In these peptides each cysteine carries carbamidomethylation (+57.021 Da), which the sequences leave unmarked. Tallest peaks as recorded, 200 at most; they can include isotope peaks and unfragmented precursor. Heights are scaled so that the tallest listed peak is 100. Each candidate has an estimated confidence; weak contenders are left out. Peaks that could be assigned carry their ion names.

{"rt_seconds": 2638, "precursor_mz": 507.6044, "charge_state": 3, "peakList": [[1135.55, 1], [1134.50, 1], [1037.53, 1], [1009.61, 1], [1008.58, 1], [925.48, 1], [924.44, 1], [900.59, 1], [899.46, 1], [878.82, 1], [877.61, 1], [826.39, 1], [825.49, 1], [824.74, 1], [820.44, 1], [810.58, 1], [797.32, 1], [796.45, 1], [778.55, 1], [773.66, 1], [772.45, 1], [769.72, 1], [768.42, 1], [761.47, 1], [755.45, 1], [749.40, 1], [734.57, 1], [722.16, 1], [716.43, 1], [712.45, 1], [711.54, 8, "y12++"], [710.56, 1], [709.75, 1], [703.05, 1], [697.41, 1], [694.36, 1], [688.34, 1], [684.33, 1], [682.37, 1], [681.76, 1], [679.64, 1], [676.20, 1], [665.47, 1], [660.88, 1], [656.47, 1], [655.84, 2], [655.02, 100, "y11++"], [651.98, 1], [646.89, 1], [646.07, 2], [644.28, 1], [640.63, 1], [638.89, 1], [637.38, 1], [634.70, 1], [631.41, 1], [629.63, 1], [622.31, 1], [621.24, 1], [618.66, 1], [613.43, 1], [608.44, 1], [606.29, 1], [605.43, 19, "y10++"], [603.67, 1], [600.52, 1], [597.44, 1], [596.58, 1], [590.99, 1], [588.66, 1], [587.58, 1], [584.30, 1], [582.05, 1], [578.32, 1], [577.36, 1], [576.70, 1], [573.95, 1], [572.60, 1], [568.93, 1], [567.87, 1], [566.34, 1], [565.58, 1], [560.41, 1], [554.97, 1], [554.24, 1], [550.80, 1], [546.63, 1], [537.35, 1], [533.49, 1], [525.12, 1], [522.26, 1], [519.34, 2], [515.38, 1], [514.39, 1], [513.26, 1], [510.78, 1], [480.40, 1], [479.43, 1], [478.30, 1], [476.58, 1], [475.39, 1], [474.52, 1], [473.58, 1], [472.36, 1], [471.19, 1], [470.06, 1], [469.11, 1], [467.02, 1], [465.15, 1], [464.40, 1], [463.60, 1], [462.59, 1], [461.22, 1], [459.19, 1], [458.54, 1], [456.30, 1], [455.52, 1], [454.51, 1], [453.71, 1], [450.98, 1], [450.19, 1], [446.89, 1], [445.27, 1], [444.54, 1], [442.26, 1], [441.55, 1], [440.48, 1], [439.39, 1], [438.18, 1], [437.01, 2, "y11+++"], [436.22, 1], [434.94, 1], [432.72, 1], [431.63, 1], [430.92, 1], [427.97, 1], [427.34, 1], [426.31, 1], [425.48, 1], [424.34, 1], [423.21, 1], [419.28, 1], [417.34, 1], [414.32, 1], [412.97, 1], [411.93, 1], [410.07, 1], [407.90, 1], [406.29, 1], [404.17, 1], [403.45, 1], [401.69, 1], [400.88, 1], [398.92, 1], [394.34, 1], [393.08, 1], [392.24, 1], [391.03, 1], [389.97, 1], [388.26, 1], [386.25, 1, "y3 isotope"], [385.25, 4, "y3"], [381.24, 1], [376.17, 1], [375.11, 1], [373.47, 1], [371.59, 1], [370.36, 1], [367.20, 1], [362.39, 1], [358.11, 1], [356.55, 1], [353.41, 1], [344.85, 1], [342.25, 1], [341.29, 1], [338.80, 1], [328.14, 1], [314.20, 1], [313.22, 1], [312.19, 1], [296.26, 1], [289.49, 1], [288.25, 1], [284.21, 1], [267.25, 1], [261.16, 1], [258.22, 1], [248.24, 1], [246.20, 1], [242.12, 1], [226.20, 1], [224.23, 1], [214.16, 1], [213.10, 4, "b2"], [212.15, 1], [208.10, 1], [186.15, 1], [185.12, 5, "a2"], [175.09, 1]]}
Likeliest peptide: VLVGDHQQMQPIR
Chance of being right: 0.99
Lower-ranked matches: n/a
Formula: C65H109N21O19S | Theoretical neutral mass: 1519.7929 Da | Mass error: -1.0 ppm | Explained intensity: 73% | Backbone bonds with an ion: 4 of 12 | Protein match: ABC transporter ATP binding protein (mhp611, Q5ZZU6) | Protein positions: 691-703 | Taxon: Mesomycoplasma hyopneumoniae | Measured neutral mass: 1519.791 Da

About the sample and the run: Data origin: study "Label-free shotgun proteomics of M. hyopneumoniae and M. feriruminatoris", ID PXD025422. The study's record names Mesomycoplasma hyopneumoniae 232 and Mycoplasma feriruminatoris. Recorded for this sample: strain: 232; material: cells; medium: Hayflick medium without glucose with 0.5% sodium pyruvate; time: 48 h growth. Peptides were produced with trypsin as the protease. Instrument: LTQ Orbitrap Velos (fragmentation by CID). Fragment tolerance: 0.5 m/z.